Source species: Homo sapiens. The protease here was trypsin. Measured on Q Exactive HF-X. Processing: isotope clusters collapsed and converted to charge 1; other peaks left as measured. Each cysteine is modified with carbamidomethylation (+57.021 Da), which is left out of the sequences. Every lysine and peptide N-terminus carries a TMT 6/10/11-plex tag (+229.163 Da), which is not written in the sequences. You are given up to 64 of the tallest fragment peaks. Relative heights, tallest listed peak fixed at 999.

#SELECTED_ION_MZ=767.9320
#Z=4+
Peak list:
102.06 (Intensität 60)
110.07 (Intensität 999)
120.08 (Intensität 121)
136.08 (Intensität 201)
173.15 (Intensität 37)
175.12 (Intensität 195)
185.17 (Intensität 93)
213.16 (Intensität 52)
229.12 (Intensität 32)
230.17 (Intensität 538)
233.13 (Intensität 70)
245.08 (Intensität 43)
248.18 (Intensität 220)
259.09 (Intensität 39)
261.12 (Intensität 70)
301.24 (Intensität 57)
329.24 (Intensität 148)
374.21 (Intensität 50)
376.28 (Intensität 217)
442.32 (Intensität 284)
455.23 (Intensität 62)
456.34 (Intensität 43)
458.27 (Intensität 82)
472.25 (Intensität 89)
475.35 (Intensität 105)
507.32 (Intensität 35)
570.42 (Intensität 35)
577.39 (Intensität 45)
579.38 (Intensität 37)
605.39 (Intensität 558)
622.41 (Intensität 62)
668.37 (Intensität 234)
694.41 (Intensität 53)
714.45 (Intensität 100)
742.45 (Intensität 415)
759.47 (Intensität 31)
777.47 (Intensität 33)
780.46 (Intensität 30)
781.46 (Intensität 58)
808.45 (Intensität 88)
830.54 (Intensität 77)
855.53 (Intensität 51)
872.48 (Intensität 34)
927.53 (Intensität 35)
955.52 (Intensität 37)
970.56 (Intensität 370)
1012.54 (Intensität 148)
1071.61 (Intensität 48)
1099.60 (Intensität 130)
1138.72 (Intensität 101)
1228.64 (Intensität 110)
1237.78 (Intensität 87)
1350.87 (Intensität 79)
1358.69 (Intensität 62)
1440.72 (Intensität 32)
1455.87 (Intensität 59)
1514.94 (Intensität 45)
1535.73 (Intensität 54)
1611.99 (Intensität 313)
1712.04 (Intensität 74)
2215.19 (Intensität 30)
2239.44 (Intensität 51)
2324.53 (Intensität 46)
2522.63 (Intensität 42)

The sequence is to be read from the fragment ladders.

From precursor m/z 767.9320 and charge 4+, the neutral mass comes to 3067.699 Da.

y series (read from the C-terminus; start 19.018, water plus a proton):
y1 175.12: +156.10 = R
y ion 472.25: +297.13 = a gap of unknown composition
y ion 668.37: +196.12 = maybe P + V; order not shown
y ion 781.46: +113.09 = L/I
y ion 1138.72: +357.26 = K(+229.16)
y ion 1237.78: +99.06 = V
y ion 1350.87: +113.09 = L/I
y ion 1712.04: +361.17 = a gap of unknown composition
What is left from the last y ion to MH+: 1356.67 = a gap of unknown composition

b ions read from the N-terminal end; the starting point is a proton (1.007):
b1 329.24: +328.23 = V with the terminal +229.16
b2 442.32: +113.08 = L/I
b3 605.39: +163.07 = Y
b4 742.45: +137.06 = H
b5 855.53: +113.08 = L/I
b6 970.56: +115.03 = D
b7 1099.60: +129.04 = E
b8 1228.64: +129.04 = E

Between the cleavages of b 1228.64 and y 1712.04, by the precursor mass: 129.03 = E

These steps get as far as VLYHLDEEE[gap 361.17]LVKL[gap 196.12][gap 297.13]R, leaving the gaps open. L is written for L/I.

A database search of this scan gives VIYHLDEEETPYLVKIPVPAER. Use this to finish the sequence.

361.17 = TPY (calculated 361.164)
196.12 = PV (calculated 196.121)
297.13 = PAE (calculated 297.132)
The peptide's calculated mass is 3067.700 Da.

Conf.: almost certain, 99%
Fragment assignments: 110.07 [immonium H], 605.39 [b(3)], 230.17 [cleaved tag], 742.45 [b(4)], 970.56 [b(6)], 442.32 [b(2)], 668.37 [y(6)], 136.08 [immonium Y], 175.12 [y(1)], 329.24 [b(1)], 1099.60 [b(7)], 1228.64 [b(8)], 1138.72 [y(8)], 714.45 [a(4)], 185.17 [int. LV-CO], 472.25 [y(4)], 1237.78 [y(9)], 1350.87 [y(10)], 830.54 [int. PYLVK], 1712.04 [y(13)], 233.13 [int. PY-CO], 261.12 [int. PY], 455.23 [y(4)-NH3], 102.06 [immonium E], 781.46 [y(7)], 301.24 [a(1)], 213.16 [int. LV], 855.53 [b(5)], 374.21 [int. PYL], 1071.61 [a(7)], 577.39 [a(3)], 245.08 [int. DE], 259.09 [int. EE], 570.42 [int. LVK], 1440.72 [b(10)-H2O], 229.12 [int. LD]